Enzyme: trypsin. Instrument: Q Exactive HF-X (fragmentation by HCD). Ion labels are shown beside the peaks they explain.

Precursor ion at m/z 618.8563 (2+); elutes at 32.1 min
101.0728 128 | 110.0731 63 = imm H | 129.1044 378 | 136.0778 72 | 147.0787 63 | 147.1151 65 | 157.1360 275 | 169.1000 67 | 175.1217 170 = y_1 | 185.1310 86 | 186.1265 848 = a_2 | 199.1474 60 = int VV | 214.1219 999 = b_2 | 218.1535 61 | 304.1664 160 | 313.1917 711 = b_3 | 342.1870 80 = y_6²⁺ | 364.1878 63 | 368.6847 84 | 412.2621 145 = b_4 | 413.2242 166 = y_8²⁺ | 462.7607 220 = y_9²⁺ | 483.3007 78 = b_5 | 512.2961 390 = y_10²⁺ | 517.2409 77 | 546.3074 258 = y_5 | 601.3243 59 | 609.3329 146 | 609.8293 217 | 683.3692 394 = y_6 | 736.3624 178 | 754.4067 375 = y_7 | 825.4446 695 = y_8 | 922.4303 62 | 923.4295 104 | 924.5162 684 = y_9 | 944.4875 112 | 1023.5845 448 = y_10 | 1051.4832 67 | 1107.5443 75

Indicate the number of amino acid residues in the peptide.
Number of residues: 12.

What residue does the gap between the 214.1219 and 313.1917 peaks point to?
Delta = 99.0698; match: valine (V) (residue mass 99.0684).

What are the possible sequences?
#1 NVVVAAHGNSLR | near certain

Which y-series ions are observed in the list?
y1, y5, y6, y7, y8, y9 and y10.